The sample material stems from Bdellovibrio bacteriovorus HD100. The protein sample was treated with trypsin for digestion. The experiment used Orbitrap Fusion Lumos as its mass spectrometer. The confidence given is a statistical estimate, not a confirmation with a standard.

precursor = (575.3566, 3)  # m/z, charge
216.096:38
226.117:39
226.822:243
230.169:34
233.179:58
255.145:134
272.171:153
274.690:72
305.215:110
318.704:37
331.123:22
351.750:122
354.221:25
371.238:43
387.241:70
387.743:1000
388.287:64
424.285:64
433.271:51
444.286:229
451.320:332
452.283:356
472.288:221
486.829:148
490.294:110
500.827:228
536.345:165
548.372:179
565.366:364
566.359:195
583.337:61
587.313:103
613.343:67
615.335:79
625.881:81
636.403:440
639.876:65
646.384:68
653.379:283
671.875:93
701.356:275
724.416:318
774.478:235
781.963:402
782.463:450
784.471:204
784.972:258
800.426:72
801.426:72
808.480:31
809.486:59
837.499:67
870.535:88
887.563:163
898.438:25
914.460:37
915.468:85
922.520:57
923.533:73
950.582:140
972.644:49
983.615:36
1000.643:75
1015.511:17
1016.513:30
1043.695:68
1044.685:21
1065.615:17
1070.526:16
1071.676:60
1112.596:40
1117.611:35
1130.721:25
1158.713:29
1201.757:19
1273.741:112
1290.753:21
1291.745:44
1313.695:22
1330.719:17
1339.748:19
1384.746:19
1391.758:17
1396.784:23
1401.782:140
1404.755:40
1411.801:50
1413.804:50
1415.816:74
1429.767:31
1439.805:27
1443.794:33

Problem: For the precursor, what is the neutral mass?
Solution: Taking the proton mass 1.00728 off the m/z and then multiplying by 3 gives 1723.048 Da.

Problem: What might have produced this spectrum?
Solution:
- [TMTpro]-RVVDLIASDK[TMTpro], 0.99

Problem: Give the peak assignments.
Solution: 305.215 = intact tag, 387.743 = b4²⁺, 444.286 = b5²⁺, 451.320 = y1, 500.827 = b6²⁺, 536.345 = b7²⁺, 653.379 = y3, 724.416 = y4, 774.478 = b4, 837.499 = y5, 870.535 = b5-NH3, 887.563 = b5, 950.582 = y6, 983.615 = b6-NH3, 1000.643 = b6, 1043.695 = a7, 1065.615 = y7, 1071.676 = b7, 1130.721 = a8, 1158.713 = b8, 1273.741 = b9
Likely also present: [TMTpro]-FIAATNVNDTVPR, charge 3, m/z 574.66; its peaks: 272.171 = y2, 371.238 = y3, 472.288 = y4, 565.366 = b2, 587.313 = y5, 636.403 = b3, 701.356 = y6, 800.426 = y7, 1015.511 = y9